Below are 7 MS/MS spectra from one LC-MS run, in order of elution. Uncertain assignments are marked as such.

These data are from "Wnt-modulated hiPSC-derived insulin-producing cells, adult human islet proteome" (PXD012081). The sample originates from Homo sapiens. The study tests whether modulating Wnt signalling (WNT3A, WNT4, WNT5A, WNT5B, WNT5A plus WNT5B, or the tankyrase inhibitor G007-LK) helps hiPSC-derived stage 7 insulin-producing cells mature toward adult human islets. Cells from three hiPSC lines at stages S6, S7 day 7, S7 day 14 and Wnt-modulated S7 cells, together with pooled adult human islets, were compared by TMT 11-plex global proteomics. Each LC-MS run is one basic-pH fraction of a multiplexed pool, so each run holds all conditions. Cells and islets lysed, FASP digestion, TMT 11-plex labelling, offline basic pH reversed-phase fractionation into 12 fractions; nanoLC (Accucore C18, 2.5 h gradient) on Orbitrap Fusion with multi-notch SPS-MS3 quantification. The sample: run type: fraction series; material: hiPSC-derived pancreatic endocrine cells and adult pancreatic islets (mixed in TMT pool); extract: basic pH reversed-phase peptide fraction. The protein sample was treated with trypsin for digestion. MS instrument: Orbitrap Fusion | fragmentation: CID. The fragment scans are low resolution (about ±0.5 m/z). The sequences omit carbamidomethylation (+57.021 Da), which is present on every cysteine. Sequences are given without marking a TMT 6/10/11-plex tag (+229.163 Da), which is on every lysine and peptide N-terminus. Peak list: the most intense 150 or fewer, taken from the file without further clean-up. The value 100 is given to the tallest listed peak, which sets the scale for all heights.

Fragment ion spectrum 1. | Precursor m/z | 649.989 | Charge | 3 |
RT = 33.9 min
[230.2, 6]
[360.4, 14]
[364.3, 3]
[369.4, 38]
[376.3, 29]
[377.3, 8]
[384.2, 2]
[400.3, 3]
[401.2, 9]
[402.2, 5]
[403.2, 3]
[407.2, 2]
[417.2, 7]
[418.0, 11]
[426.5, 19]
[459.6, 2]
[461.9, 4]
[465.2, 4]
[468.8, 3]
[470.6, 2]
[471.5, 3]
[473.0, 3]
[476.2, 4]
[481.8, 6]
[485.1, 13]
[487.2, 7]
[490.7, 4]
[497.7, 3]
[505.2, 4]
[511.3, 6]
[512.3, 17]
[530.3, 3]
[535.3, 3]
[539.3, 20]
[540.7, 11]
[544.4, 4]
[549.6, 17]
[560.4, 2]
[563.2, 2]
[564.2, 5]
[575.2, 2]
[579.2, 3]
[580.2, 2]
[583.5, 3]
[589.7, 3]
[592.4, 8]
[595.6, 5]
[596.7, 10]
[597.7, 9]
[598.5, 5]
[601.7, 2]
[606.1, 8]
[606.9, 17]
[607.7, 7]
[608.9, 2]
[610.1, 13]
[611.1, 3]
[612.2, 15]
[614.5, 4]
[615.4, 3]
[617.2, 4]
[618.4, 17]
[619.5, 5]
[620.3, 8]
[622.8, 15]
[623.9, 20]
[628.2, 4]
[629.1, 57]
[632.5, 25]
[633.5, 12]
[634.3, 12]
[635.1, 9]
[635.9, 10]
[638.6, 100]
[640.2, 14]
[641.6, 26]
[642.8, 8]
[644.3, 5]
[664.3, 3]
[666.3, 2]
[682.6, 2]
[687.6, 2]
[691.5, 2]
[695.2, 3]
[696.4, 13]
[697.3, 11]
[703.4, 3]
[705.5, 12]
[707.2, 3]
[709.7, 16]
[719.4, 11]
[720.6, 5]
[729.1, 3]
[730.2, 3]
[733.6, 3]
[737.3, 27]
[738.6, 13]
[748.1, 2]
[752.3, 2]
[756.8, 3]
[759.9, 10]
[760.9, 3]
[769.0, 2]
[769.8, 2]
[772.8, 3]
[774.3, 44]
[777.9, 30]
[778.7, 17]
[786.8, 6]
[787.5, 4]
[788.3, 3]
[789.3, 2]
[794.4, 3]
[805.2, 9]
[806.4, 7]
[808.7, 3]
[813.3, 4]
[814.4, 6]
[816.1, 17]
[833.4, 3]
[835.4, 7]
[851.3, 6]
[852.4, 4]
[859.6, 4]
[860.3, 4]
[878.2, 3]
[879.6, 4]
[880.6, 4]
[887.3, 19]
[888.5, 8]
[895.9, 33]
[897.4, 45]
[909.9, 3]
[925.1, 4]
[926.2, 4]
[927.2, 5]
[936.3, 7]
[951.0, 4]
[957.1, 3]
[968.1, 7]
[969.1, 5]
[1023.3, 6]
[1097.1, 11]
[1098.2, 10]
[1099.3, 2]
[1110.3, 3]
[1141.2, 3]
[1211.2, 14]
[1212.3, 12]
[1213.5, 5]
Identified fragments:
| m/z | ion |
|---|---|
| 376.3 | y1 +K |
| 539.3 | y2 +Y |
| 640.2 | y3 +T |
| 737.3 | y4 +P |
| 369.4 | y4++ |
| 426.5 | y5++ +N |
| 505.2 | b2 +M[Oxidation]Q |
| 805.2 | b5 +QN[Deamidated]G |
| 485.1 | b6++ +Y |
| 549.6 | b7++ +E |
| 705.5 | b10++ +NPT |
| 719.4 | y4-H2O |
| 696.4 | b10-H2O++ |
ID: M[Oxidation]QQN[Deamidated]GYENPTYK
Conf.: good, 85%
Not ruled out: M[Oxidation]QQ[Deamidated]NGYENPTYK, speculative, 10%
Chemical formula: C79[13C]8H132N18[15N]2O28S; Bonds covered: 8 of 11

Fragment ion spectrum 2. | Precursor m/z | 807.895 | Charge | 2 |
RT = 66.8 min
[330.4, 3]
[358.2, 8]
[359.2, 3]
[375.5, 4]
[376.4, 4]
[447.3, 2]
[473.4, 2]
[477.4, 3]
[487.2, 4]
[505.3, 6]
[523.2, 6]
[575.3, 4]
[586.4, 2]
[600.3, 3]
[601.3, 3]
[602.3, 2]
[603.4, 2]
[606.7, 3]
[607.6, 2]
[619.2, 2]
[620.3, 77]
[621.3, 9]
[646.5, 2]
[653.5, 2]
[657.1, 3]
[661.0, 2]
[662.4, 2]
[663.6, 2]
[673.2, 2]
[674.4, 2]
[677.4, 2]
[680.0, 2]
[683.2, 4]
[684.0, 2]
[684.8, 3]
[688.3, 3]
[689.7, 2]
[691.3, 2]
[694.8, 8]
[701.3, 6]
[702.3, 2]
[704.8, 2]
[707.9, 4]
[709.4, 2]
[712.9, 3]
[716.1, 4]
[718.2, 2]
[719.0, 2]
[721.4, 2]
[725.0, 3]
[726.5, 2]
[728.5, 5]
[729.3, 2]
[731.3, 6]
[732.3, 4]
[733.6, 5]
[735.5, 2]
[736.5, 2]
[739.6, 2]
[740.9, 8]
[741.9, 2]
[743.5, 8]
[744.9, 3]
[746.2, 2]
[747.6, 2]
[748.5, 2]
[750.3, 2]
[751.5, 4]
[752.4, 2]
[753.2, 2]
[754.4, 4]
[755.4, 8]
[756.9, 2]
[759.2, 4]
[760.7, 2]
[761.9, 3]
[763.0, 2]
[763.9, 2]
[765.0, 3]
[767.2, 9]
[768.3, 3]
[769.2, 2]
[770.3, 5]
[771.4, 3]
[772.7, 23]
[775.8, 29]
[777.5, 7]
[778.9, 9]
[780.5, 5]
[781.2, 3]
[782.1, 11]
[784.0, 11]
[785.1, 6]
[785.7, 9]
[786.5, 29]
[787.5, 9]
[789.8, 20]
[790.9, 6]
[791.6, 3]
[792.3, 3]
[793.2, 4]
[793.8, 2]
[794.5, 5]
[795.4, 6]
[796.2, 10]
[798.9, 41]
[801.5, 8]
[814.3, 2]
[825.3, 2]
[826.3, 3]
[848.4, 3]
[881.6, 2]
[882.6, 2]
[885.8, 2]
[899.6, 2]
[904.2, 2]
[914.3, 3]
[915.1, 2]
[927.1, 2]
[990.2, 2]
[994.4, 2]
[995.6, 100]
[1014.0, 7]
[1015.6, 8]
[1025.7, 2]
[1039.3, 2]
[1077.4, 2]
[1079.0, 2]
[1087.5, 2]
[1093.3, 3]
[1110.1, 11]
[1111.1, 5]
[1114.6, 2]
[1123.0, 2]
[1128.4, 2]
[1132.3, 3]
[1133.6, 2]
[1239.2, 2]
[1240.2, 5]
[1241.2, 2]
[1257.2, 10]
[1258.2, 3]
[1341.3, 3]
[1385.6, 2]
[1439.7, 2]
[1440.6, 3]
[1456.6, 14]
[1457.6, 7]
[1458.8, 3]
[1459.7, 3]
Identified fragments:
| m/z | ion |
|---|---|
| 601.3 | y5 |
| 688.3 | y6 +S |
| 848.4 | y7 +C |
| 995.6 | y8 +F |
| 1257.2 | y10 +FN[Deamidated] |
| 505.3 | b2 +QF |
| 620.3 | b3 +N[Deamidated] |
| 767.2 | b4 +F |
| 1440.6 | b10 |
| 798.9 | parent-H2O++ |
| 621.3 | b3 isotope |
| 768.3 | b4 isotope |
| 1258.2 | y10 isotope |
ID: QFN[Deamidated]FCSPETVR
Conf.: firm, 99%
Chemical formula: C68[13C]4H108N17[15N]O22S; Bonds covered: 7 of 10

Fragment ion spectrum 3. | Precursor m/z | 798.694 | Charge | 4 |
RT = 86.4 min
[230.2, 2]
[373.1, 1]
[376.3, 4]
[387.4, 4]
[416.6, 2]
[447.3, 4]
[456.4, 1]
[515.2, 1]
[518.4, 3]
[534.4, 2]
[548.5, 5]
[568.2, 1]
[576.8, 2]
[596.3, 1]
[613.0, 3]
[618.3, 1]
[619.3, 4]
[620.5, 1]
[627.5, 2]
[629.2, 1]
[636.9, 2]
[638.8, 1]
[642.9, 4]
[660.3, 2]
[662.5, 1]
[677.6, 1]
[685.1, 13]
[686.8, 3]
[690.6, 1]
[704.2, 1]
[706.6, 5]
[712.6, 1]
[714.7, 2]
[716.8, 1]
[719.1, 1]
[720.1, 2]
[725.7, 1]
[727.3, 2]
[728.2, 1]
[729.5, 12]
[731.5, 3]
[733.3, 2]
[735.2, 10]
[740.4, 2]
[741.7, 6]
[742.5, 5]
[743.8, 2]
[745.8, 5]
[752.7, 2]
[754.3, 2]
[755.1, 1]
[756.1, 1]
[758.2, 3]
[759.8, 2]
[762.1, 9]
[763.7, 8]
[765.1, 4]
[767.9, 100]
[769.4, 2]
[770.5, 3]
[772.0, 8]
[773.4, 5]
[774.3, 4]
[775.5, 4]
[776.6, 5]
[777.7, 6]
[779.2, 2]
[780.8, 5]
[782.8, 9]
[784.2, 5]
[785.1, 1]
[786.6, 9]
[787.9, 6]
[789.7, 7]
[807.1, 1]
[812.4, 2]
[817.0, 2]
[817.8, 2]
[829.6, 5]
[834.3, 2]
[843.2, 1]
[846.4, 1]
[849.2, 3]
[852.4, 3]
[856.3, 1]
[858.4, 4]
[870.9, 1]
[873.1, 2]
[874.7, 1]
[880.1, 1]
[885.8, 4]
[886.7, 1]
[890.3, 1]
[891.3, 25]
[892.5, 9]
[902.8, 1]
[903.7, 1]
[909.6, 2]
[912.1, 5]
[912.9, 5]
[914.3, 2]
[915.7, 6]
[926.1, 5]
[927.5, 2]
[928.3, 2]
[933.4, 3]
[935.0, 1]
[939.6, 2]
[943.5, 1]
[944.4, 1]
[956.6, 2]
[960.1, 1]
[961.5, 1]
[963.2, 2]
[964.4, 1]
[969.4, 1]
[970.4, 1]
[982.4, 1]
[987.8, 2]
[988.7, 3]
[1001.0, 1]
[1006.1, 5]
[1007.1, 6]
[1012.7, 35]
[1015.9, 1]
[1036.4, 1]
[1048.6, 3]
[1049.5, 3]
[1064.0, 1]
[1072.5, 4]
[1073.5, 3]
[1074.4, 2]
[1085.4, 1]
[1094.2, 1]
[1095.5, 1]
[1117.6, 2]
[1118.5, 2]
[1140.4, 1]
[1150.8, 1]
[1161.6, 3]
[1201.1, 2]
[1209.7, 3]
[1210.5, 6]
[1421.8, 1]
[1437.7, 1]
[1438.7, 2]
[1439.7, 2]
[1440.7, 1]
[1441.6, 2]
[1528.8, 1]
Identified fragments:
| m/z | ion |
|---|---|
| 376.3 | y1 +K |
| 447.3 | y2 +A |
| 518.4 | y3 +A |
| 619.3 | y4 +T |
| 891.3 | y7 +GQS |
| 1161.6 | y18++ |
| 773.4 | b2 +WK |
| 685.1 | b8++ |
| 729.5 | b13+++ |
| 767.9 | b14+++ +N[Deamidated] |
| 1438.7 | b9-NH3 |
| 762.1 | b14-H2O+++ or b14-NH3+++ |
| 620.5 | y4 isotope |
| 892.5 | y7 isotope |
| 1439.7 | b9-NH3 isotope |
ID: WKPPQGTDSIKMEN[Deamidated]GQSTAAK
Conf.: good, 85%
Not ruled out: WKPPQGTDSIKMENGQ[Deamidated]STAAK, speculative, 5%
Chemical formula: C129[13C]16H235N31[15N]4O42S; Bonds covered: 9 of 20

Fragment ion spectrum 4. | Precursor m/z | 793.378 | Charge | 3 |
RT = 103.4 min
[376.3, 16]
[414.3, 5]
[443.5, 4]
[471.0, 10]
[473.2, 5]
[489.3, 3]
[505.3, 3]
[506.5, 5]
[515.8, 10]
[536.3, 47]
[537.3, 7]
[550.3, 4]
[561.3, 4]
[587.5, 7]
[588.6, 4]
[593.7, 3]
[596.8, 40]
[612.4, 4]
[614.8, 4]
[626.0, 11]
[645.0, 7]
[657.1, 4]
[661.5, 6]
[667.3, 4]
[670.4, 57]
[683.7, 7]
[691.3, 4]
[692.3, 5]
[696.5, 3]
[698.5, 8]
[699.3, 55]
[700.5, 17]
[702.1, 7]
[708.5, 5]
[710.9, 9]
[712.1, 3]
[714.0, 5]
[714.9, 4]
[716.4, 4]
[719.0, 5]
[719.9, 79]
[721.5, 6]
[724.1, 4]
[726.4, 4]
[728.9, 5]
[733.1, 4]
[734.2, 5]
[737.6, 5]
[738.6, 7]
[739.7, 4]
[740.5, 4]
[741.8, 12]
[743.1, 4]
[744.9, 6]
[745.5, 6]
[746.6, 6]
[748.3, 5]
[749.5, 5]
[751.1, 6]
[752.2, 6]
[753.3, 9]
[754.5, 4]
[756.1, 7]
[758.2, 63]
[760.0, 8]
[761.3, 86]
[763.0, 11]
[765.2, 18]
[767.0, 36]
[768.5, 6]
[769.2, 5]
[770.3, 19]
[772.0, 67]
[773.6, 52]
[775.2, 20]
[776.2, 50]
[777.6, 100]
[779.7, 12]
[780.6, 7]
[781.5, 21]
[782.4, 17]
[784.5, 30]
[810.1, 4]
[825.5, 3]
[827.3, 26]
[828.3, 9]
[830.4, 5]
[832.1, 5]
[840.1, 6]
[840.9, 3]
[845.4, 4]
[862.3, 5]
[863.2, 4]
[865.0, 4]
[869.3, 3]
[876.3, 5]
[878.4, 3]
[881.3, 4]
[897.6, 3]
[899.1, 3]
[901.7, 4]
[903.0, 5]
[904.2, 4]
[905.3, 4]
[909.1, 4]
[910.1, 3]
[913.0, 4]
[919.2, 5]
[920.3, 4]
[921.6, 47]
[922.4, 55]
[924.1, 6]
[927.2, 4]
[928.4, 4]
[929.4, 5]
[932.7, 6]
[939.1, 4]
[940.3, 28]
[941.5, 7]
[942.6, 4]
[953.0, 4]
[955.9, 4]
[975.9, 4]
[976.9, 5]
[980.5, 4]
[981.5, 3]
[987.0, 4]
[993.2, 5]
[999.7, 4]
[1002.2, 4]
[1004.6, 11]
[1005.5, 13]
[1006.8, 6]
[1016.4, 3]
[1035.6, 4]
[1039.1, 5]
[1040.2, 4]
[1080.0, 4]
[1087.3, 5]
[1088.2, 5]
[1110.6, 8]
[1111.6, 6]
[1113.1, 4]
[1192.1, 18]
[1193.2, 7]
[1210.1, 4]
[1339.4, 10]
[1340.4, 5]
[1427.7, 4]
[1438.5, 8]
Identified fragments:
| m/z | ion |
|---|---|
| 376.3 | y1 +K |
| 536.3 | y2 +C |
| 699.3 | y3 +Y |
| 827.3 | y4 +Q |
| 940.3 | y5 +L |
| 471.0 | y5++ |
| 473.2 | b2 +QN[Deamidated] |
| 596.8 | b9++ |
| 1339.4 | b10 +F |
| 670.4 | b10++ |
| 1438.5 | b11 +V |
| 719.9 | b11++ |
| 776.2 | b12++ +L |
| 921.6 | b14++ +QY |
| 710.9 | b11-H2O++ |
| 537.3 | y2 isotope |
| 700.5 | y3 isotope |
| 828.3 | y4 isotope |
| 941.5 | y5 isotope |
| 1340.4 | b10 isotope |
ID: QN[Deamidated]NDSDCGAFVLQYCK
Conf.: tentative, 60%
Not ruled out: Q[Deamidated]NNDSDCGAFVLQYCK, speculative, 25%; QNN[Deamidated]DSDCGAFVLQYCK, speculative, 15%

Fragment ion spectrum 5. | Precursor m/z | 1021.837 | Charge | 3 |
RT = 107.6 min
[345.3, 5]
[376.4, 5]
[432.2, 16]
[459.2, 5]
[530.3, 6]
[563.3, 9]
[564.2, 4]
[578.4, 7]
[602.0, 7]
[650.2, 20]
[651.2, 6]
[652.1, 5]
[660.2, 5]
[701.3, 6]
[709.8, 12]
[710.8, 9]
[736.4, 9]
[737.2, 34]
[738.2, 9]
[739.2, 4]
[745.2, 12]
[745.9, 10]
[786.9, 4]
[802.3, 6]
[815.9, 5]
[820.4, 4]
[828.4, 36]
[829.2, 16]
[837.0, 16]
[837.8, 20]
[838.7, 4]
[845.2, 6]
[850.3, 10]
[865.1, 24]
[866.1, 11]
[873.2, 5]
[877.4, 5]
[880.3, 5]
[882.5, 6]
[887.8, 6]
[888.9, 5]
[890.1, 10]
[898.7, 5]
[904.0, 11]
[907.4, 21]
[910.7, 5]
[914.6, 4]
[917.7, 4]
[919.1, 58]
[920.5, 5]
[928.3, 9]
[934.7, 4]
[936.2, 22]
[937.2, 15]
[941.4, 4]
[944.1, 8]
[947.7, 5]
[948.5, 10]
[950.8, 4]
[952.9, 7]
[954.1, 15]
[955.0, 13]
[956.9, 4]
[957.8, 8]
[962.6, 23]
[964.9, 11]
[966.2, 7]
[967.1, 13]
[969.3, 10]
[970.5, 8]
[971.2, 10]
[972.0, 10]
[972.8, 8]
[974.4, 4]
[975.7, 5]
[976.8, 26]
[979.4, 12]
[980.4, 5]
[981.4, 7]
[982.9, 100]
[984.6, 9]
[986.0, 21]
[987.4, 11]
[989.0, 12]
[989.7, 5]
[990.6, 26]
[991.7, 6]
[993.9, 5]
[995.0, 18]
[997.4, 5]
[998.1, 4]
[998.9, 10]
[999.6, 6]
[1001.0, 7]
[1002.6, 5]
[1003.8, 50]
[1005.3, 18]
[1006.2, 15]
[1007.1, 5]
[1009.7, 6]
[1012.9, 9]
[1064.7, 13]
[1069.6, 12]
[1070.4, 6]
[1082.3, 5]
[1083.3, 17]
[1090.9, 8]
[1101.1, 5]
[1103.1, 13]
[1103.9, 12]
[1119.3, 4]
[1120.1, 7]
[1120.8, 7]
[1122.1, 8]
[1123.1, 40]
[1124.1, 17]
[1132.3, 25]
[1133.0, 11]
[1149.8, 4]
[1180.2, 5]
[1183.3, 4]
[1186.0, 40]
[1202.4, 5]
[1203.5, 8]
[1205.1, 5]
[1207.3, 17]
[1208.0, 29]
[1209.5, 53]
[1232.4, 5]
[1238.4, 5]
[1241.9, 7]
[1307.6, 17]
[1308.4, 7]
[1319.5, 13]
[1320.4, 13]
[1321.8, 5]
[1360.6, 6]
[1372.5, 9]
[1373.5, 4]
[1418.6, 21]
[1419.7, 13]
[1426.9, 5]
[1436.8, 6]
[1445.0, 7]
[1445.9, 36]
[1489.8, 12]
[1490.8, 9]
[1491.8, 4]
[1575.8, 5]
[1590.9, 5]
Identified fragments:
| m/z | ion |
|---|---|
| 432.2 | y4 |
| 563.3 | y5 +M |
| 650.2 | y6 +S |
| 737.2 | y7 +S |
| 865.1 | y8 +Q |
| 936.2 | y9 +A |
| 1209.5 | y12 +SVS |
| 1372.5 | y13 +Y |
| 736.4 | b5 |
| 850.3 | b6 +N |
| 1123.1 | b9 +N[Deamidated]GT |
| 1319.5 | b11 +PV |
| 1418.6 | b12 +V |
| 1489.8 | b13 +A |
| 1064.7 | b19++ |
| 1207.3 | b22++ +AQS |
| 1203.5 | b10-NH3 |
| 919.1 | b16-H2O++ |
| 1307.6 | b24-H2O++ |
| 971.2 | y19++ or b17++ |
| 1005.3 | b8-NH3 or y10-H2O |
| 564.2 | y5 isotope |
| 651.2 | y6 isotope |
| 738.2 | y7 isotope |
| 866.1 | y8 isotope |
| 937.2 | y9 isotope |
| 1124.1 | b9 isotope |
| 1320.4 | b11 isotope |
| 1373.5 | y13 isotope |
| 1419.7 | b12 isotope |
| 1490.8 | b13 isotope |
ID: QGYSANN[Deamidated]GTPVVATTYSVSAQSSMSGIR
Conf.: good, 90%
Chemical formula: C126[13C]4H208N35[15N]O47S; Bonds covered: 14 of 27

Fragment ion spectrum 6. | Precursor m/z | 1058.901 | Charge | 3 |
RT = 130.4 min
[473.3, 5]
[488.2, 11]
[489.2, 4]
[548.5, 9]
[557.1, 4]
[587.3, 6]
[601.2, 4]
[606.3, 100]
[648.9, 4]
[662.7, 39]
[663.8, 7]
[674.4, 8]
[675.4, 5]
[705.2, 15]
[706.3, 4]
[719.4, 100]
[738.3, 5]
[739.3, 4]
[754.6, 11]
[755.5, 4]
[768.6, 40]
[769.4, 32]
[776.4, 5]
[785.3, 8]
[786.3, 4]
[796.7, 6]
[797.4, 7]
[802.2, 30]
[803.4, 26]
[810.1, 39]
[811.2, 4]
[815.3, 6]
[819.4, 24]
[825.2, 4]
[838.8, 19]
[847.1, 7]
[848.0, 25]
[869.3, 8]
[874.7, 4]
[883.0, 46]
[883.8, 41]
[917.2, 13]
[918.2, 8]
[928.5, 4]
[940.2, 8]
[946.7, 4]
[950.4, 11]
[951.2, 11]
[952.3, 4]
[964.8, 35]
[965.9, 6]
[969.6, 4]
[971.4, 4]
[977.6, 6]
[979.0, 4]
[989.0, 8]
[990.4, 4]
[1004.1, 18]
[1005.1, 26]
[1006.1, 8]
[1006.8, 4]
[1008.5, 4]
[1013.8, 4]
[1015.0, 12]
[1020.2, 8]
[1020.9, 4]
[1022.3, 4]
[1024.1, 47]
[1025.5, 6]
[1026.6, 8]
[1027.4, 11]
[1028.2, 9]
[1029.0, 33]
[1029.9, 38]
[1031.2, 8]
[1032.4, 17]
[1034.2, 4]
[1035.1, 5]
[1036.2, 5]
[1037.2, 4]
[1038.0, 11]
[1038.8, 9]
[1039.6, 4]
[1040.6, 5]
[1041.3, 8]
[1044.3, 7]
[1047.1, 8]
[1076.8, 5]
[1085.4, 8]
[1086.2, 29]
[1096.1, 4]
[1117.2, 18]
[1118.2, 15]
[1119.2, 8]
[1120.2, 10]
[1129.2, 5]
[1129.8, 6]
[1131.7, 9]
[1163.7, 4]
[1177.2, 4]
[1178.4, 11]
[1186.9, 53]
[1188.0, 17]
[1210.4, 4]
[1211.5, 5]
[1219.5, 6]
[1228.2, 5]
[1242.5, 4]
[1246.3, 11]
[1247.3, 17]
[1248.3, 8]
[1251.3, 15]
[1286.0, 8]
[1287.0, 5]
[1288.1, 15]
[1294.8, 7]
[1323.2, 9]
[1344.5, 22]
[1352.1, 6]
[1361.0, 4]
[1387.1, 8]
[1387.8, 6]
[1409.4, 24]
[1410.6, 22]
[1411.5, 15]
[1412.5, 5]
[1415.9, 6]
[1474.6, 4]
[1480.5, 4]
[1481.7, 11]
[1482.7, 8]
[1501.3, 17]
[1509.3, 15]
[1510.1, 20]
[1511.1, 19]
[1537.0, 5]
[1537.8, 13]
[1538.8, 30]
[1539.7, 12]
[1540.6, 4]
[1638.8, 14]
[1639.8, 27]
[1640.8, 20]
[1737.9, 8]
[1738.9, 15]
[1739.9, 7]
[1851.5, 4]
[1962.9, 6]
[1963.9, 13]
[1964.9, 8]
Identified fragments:
| m/z | ion |
|---|---|
| 473.3 | y5 |
| 587.3 | y7 +GG |
| 674.4 | y8 +S |
| 803.4 | y9 +Q[Deamidated] |
| 1481.7 | y15 |
| 1538.8 | y16 +G |
| 1639.8 | y17 +T |
| 1738.9 | y18 +V |
| 1040.6 | y21++ +DLL |
| 1288.1 | y23++ +HK |
| 1344.5 | y24++ +I |
| 488.2 | b2 +EE |
| 601.2 | b3 +I |
| 548.5 | b5++ +HK |
| 606.3 | b6++ +D |
| 662.7 | b7++ +L |
| 719.4 | b8++ +L |
| 768.6 | b9++ +V |
| 883.0 | b12++ +TGA |
| 964.8 | b13++ +Y |
| 1029.0 | b14++ +E |
| 1129.2 | b16++ +IS |
| 1186.9 | b17++ +D |
| 1251.3 | b18++ +Q[Deamidated] |
| 1294.8 | b19++ +S |
| 1323.2 | b20++ +G |
| 1501.3 | b25++ |
| 785.3 | y9-H2O |
| 1120.2 | b16-H2O++ |
| 489.2 | b2 isotope |
| 786.3 | y9-H2O isotope |
| 1482.7 | y15 isotope |
| 1539.7 | y16 isotope |
| 1640.8 | y17 isotope |
| 1739.9 | y18 isotope |
ID: EEIHKDLLVTGAYEISDQ[Deamidated]SGGAGGLR
Conf.: speculative, 30%
Not ruled out: EEIHKDLLVTGAYEISDQSGGAGGLR picked at isotope +1, speculative, 5%; anything else, fair, 65%

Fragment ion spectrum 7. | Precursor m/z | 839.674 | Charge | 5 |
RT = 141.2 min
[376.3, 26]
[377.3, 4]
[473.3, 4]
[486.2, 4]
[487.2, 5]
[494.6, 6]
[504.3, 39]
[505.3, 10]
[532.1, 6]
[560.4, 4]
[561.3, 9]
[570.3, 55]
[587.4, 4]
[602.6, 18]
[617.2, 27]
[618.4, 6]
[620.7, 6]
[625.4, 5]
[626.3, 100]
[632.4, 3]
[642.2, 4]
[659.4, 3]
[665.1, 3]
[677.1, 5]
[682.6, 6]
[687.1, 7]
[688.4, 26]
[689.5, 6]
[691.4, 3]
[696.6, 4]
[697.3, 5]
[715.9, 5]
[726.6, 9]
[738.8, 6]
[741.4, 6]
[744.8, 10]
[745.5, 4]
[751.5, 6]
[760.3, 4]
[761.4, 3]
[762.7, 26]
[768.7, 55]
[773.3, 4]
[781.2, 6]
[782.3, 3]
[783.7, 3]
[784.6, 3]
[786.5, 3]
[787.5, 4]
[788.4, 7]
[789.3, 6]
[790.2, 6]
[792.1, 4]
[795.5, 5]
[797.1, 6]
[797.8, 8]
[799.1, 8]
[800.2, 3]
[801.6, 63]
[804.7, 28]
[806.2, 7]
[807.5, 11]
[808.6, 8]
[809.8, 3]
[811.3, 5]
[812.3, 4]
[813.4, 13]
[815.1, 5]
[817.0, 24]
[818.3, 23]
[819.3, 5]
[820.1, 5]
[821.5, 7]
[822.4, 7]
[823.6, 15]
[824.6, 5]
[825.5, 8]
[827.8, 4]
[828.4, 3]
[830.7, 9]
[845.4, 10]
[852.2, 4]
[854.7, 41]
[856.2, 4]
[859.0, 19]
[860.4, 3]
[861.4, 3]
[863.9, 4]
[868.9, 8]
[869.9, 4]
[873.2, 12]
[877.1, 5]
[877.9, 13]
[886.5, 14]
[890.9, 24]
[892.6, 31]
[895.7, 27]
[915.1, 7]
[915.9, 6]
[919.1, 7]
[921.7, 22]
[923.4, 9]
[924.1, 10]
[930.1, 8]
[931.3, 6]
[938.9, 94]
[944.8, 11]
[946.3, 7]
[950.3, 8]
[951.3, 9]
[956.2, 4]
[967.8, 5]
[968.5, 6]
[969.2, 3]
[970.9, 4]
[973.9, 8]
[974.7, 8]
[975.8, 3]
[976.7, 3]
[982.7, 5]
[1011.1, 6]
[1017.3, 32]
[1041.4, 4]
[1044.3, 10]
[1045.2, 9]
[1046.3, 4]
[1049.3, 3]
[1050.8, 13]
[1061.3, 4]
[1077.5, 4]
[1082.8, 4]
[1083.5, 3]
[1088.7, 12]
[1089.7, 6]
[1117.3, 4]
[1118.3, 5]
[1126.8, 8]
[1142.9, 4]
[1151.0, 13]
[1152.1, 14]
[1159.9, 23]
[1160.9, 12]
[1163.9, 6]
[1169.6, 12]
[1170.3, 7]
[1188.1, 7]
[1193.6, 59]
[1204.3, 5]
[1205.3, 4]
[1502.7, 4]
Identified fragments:
| m/z | ion |
|---|---|
| 376.3 | y1 +K |
| 504.3 | y2 +Q |
| 617.2 | y3 +L |
| 688.4 | y4 +A |
| 1159.9 | y21++ |
| 587.4 | b1 +K |
| 797.8 | b8++ |
| 854.7 | b9++ +N |
| 938.9 | b11++ +PA |
| 768.7 | b16+++ |
| 801.6 | b17+++ +V |
| 859.0 | b19+++ +N[Deamidated]G |
| 892.6 | b20+++ +T |
| 921.7 | b21+++ +S |
| 1017.3 | b24+++ +SAE |
| 1126.8 | b27+++ +TNL |
| 1193.6 | b29+++ +EA |
| 944.8 | b2 or b22-H2O+++ |
| 377.3 | y1 isotope |
| 505.3 | y2 isotope |
| 689.5 | y4 isotope |
ID: KKPTPIQLNPAPDGSAVN[Deamidated]GTSSAETNLEALQK
Conf.: tentative, 45%
Not ruled out: KKPTPIQLNPAPDGSAVNGTSSAETN[Deamidated]LEALQK, speculative, 10%; anything else, tentative, 45%